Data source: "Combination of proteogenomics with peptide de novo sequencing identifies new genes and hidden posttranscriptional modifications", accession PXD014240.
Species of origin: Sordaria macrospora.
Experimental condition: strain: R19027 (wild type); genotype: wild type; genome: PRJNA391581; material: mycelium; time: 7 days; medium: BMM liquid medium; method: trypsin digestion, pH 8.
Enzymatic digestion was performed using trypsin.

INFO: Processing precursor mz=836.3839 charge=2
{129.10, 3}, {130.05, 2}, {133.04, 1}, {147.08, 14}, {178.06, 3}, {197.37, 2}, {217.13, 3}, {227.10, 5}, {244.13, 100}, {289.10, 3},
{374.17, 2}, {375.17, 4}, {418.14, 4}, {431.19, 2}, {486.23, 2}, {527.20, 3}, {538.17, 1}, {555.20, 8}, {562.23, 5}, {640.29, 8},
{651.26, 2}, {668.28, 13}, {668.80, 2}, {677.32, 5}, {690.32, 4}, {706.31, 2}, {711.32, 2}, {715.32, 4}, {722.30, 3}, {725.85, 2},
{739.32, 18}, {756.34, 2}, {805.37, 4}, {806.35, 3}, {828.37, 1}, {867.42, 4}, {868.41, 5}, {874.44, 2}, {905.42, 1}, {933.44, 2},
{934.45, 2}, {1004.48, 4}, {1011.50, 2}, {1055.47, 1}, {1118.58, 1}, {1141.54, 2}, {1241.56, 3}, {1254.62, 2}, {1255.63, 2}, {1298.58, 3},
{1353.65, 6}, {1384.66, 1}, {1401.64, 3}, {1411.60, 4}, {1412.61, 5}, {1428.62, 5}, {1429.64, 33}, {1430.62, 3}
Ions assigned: 147.08 y1 +Q; 244.13 y2 +P; 375.17 y3 +M; 933.44 y8; 1004.48 y9 +A; 1254.62 y11 +HL; 289.10 b2 +C(cam)Q; 418.14 b3 +E; 555.20 b4 +H; 668.28 b5 +L; 739.32 b6 +A; 867.42 b7 +K; 1428.62 b12; 130.05 y1-NH3; 227.10 y2-NH3; 538.17 b4-NH3; 651.26 b5-NH3; 1411.60 b12-NH3; 706.31 b12-NH3²⁺; 133.04 a1; 527.20 a4; 640.29 a5; 711.32 a6; 374.17 internal PFE; 431.19 internal PFEG; 562.23 internal PFEGM; 934.45 y8 M+1; 1255.63 y11 M+1
Suggested sequence: C(cam)QEHLAKPFEGMPQ
Confidence in the match: 0.99
Mods: carbamidomethylation on C1
Elemental formula: C72H110N20O22S2
Theoretical neutral mass: 1670.7545 Da
Bonds covered: 9 of 13
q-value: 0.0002
Taxon: Sordaria macrospora
Observed mass: 1670.753 Da
Peptide ends: one end was not made by the enzyme